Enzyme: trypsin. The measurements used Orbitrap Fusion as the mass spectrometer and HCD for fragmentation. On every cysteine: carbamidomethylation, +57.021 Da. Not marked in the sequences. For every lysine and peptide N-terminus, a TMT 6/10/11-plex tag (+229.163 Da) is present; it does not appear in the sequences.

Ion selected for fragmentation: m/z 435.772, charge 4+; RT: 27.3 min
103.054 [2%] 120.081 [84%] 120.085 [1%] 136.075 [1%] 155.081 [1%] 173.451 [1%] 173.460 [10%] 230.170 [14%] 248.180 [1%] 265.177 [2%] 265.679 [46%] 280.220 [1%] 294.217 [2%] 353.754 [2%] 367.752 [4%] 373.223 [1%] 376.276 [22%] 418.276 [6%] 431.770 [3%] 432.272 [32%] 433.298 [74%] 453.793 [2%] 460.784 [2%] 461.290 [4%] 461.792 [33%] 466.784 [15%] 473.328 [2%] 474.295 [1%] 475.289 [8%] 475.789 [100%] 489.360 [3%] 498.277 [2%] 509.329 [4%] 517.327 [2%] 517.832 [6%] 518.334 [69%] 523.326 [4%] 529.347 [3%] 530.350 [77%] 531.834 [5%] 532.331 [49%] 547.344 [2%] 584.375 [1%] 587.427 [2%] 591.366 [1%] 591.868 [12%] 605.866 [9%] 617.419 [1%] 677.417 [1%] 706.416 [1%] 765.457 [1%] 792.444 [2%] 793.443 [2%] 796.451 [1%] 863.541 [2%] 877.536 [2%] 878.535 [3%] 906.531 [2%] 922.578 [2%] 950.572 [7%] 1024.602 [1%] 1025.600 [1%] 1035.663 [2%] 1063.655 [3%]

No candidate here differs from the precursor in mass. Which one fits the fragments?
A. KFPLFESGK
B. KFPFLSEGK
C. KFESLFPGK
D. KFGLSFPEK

C.

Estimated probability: 99%
Annotated peaks:
Imm-F: 120.08
int PG: 155.08
tag ion: 230.17
y3++: 265.68
b1++: 294.22
b2++: 367.75
y1: 376.28
b3++: 432.27
y2: 433.30
b4-H2O++: 466.78
b4++: 475.79
b5-H2O++: 523.33
y3: 530.35
b5++: 532.33
b1: 587.43
b6++: 605.87
y4: 677.42
b3: 863.54
y6: 877.54
a4: 922.58
b4: 950.57
a5: 1035.66
b5: 1063.66